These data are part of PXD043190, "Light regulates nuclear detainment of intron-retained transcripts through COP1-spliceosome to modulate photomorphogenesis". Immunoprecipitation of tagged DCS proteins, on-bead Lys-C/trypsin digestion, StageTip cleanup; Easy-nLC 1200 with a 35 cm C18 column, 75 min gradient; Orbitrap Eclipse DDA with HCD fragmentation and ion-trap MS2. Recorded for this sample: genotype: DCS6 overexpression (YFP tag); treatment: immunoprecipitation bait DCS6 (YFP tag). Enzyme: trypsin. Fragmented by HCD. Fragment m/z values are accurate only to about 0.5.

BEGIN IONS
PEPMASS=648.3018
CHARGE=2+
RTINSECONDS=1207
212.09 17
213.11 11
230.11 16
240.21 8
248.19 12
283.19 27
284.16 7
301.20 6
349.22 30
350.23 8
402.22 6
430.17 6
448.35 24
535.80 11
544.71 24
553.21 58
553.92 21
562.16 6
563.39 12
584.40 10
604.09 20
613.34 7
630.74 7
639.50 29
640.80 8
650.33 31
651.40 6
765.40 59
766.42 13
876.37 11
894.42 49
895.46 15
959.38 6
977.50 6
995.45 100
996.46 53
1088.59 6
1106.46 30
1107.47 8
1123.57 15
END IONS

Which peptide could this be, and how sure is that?
ATQTEDSDVTTK
Probability correct: 0.99
Not ruled out: nothing close

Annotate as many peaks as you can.
248.19 is y2+ | 349.22 is y3+ | 448.35 is y4+ | 563.39 is y5+ | 650.33 is y6+ | 765.40 is y7+ | 894.42 is y8+ | 995.45 is y9+ | 1123.57 is y10+ | 562.16 is y10++ | 301.20 is b3+ | 402.22 is b4+ | 230.11 is y2-H2O+ | 430.17 is y4-H2O+ | 876.37 is y8-H2O+ | 977.50 is y9-H2O+ | 1106.46 is y10-NH3+ | 283.19 is b3-H2O+ | 639.50 is precursor-H2O++ | 350.23 is y3+ 13C | 651.40 is y6+ 13C | 766.42 is y7+ 13C | 895.46 is y8+ 13C | 996.46 is y9+ 13C | 1107.47 is y10-NH3+ 13C